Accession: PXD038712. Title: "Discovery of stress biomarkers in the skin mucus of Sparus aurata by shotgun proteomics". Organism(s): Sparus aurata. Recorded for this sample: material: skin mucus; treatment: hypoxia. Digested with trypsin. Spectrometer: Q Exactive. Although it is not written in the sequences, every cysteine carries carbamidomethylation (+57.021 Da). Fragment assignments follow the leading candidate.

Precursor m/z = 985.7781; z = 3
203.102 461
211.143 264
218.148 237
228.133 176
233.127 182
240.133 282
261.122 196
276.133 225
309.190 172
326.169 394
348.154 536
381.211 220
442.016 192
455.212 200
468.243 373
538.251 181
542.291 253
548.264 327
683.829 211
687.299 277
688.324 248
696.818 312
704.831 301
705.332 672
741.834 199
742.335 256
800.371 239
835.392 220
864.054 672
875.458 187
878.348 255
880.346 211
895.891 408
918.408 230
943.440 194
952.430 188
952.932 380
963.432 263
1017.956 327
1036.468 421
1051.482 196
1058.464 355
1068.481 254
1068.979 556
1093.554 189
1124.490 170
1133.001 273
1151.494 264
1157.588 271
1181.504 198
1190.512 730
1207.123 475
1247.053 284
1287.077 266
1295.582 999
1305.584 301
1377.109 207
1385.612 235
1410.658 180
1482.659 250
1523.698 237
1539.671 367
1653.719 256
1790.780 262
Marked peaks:
1295.582: y23^2
1190.512: y21^2
864.054: y23^3
1068.979: y19^2+i
348.154: b3-H2O
203.102: b2
1036.468: y9
895.891: y16^2
326.169: PID internal
952.932: y17^2+i
468.243: y4
1539.671: y14
1017.956: y18^2
1247.053: y22^2
687.299: PIDETM internal
1133.001: y20^2
1287.077: y23-NH3^2
1151.494: y10
211.143: PI internal
1790.780: y16
742.335: y13^2+i
1653.719: y15
1068.481: y19^2
1482.659: y13
688.324: y6
218.148: y2
1385.612: y12
918.408: y24^3
835.392: y7
381.211: y3
1377.109: y24^2
455.212: PIDE internal
741.834: y13^2
1181.504: y21-H2O^2
261.122: YP internal
952.430: y17^2
233.127: YP-CO internal
1124.490: y20-NH3^2
Match: TTYPIDETMIHNGPPHDSNFGYSYAK
Match confidence: 0.99
Mods: none
Chemical formula: C132H187N33O43S
Calculated monoisotopic mass: 2954.3181 Da
Matched intensity: 65%
Cleavages seen: 20 of 25
Precursor neutral mass: 2954.312 Da